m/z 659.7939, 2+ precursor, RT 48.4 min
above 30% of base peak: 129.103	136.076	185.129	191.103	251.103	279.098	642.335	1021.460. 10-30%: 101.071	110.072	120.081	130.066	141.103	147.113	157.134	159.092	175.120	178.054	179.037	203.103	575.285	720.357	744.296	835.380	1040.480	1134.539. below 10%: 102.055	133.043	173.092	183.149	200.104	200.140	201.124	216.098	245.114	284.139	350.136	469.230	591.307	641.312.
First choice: DYAQEHPWTTA 0.60
Observed mass: 1317.573 Da
Fragment annotation:
mz,ion
191.103,y2
575.285,y5
1040.480,y9
279.098,b2
350.136,b3
744.296,b6
173.092,y2-H2O
251.103,a2
101.071,Q immonium
102.055,E immonium
110.072,H immonium
136.076,Y immonium
159.092,W immonium

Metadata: Protease for the digest: trypsin. Instrument: Q Exactive, HCD.